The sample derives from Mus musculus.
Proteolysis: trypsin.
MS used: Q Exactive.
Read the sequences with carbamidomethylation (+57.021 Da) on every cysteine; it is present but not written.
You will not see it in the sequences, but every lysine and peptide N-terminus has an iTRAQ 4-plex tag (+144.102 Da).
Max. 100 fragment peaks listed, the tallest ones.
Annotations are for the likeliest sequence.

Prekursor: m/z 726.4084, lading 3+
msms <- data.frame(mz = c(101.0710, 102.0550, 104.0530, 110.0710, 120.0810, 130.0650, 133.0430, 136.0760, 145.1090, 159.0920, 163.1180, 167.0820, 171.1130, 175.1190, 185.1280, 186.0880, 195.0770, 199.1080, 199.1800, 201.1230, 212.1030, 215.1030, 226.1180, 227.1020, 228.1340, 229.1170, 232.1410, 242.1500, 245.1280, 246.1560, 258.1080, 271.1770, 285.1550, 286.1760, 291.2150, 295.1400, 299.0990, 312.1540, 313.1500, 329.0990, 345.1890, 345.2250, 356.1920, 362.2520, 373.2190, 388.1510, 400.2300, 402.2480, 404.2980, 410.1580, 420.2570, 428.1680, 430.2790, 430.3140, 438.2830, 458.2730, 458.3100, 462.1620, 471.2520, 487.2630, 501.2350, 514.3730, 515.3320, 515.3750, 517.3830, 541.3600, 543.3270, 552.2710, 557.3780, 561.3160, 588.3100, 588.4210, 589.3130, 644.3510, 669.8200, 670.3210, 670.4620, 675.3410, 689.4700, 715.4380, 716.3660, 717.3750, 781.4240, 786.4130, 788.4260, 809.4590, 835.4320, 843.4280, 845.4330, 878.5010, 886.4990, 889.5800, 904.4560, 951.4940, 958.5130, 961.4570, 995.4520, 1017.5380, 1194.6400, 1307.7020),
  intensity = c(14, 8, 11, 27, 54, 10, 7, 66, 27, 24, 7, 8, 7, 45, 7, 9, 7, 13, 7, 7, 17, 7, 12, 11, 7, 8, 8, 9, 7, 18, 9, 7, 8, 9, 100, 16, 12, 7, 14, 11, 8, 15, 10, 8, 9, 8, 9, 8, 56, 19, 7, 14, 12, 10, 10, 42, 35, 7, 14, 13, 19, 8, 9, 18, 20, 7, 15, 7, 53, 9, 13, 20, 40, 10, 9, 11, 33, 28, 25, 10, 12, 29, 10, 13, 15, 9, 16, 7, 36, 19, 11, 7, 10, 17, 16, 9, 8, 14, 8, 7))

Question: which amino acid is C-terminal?
Lysine [K].

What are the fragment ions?
- 291.2150: y1
- 404.2980: y2
- 517.3830: y3
- 588.4210: y4
- 689.4700: y5
- 889.5800: y7
- 345.1890: b2
- 458.2730: b3
- 589.3130: b4
- 717.3750: b5
- 845.4330: b6
- 958.5130: b7
- 246.1560: a1
- 430.2790: a3
- 561.3160: a4
- 286.1760: internal LTA
- 356.1920: internal QLN
- 101.0710: imm. Q
- 102.0550: imm. E
- 104.0530: imm. M
- 145.1090: intact tag

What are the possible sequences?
{"EALMQQLNSESLTALLK": 0.99}

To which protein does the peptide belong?
Peroxisomal biogenesis factor 3 (Pex3, Q9QXY9), residues 78 to 94.

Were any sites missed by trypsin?
There are none.